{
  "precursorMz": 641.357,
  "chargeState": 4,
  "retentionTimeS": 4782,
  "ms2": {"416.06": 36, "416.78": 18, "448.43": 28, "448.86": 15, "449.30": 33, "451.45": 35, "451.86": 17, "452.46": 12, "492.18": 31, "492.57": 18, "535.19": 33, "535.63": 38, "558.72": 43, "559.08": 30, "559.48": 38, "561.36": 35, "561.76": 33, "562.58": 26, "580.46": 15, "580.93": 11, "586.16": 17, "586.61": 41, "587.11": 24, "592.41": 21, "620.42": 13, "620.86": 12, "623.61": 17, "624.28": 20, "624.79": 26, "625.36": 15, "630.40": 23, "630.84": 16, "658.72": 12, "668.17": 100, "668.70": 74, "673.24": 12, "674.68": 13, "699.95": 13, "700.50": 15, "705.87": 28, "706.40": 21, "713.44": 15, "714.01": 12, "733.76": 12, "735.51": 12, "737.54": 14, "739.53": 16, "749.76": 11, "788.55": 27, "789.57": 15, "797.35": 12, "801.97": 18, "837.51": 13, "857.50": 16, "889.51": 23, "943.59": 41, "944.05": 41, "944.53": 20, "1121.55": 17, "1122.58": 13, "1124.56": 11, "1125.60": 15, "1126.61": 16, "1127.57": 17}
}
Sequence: (tmtpro)-NK(tmtpro)QHEVEEATNILTATR, probability 99%
Modifications: a TMTpro tag on the N-terminus and a TMTpro tag on K2
Explained intensity: 26%
Bond coverage: 9 of 16
From protein: Arf-GAP with coiled-coil, ANK repeat and PH domain-containing protein 2 (ACAP2, Q15057)
Protein positions: 147-163
Measured neutral mass: 2561.399 Da
What each peak is: 448.43: y4+, 561.36: y5+, 674.68: y6+, 788.55: y7+, 889.51: y8+, 623.61: b5++, 673.24: b6++, 737.54: b7++, 801.97: b8++, 535.19: b8+++, 837.51: b9++, 668.17: b12+++, 558.72: b9+++ or b4++, 789.57: y7+ isotope

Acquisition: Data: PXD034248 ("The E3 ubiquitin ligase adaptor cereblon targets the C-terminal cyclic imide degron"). Species: Homo sapiens. The protease here was trypsin. Fragmentation = CID. Fragments were measured at unit resolution, so match them within 0.5 m/z.